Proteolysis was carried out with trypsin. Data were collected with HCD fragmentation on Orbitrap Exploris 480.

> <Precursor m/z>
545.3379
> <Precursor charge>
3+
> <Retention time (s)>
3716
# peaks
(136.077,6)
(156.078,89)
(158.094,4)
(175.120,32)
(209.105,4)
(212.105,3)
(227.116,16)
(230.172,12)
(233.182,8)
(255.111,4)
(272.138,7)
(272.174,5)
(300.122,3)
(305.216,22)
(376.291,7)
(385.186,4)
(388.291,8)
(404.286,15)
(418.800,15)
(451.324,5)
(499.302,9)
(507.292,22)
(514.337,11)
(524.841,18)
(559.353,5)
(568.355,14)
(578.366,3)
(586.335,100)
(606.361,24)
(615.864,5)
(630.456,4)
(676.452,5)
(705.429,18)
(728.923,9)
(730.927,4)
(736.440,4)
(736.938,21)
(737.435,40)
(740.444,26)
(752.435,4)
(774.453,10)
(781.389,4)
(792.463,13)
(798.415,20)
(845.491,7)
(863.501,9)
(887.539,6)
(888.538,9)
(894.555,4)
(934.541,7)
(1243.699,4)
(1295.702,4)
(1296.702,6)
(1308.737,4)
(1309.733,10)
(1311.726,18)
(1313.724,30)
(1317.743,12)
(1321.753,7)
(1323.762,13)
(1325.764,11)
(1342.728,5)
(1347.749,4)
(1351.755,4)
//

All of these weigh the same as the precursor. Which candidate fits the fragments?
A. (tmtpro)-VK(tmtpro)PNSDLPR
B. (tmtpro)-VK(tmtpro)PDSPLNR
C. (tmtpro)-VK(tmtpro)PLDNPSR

(tmtpro)-VK(tmtpro)PDSPLNR, option B. Matching b and y ions: 6 for A, 9 for B and 5 for C.

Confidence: 98%
Marked peaks:
ion	m/z
y1	175.120
y4	499.302
y5	586.335
y7	798.415
y8++	615.864
b1	404.286
b2++	418.800
b4++	524.841
b5++	568.355
y1-NH3	158.094
y2-NH3	272.138
y7-NH3	781.389
b5-H2O++	559.353
a1	376.291
internal-PDS	300.122
intact tag	305.216